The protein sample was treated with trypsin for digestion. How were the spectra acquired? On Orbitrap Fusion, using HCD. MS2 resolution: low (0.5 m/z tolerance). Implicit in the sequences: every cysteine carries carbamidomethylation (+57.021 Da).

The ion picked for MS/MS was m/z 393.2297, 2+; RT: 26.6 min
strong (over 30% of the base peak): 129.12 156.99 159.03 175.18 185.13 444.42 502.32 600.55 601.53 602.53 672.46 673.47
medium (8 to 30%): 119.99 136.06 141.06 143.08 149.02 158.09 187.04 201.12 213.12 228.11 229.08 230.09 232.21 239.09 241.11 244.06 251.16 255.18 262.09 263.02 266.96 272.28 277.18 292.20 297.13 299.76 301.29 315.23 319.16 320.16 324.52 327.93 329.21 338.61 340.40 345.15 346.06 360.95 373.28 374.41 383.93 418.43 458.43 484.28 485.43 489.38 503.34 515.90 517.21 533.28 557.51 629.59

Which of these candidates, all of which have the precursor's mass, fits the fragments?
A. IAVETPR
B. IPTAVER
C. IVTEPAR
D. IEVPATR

A fits best. In terms of matched b and y ions, the counts are 9 for A, 2 for B, 3 for C and 4 for D.

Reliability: firm, 99%
Peak annotations: 175.18 [y1], 272.28 [y2], 373.28 [y3], 502.32 [y4], 601.53 [y5], 672.46 [y6], 185.13 [b2], 255.18 [y2-NH3], 484.28 [y4-H2O], 503.34 [y4 13C], 602.53 [y5 13C]